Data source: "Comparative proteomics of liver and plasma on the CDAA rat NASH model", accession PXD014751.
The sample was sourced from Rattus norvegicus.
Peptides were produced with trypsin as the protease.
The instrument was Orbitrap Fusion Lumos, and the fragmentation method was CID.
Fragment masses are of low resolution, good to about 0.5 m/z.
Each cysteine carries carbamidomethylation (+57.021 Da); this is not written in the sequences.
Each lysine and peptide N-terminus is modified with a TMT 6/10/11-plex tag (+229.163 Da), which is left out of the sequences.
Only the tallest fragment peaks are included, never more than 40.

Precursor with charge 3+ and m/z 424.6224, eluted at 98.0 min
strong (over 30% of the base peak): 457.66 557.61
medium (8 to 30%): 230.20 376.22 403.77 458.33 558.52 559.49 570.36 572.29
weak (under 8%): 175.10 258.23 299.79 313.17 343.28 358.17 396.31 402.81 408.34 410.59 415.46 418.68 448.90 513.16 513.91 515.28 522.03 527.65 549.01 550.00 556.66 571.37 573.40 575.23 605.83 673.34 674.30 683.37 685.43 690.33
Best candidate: QVLLGRK
Posterior probability: 98%
Other contenders: n/a
Molecular formula: C52[13C]8H108N14[15N]2O13
Monoisotopic mass: 1270.8491 Da
Precursor mass error: -2.9 ppm
Matched intensity: 32%
Bond coverage: 5 of 6
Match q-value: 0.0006
Neutral mass: 1270.845 Da
Order taken from the database: G5-R6
Fragment assignments: 376.22 = y1 | 408.34 = y5++ | 457.66 = y6++ | 515.28 = y2-NH3 | 570.36 = b3 | 572.29 = y3-NH3 | 573.40 = y3-NH3 isotope | 683.37 = b4 | 685.43 = y4-NH3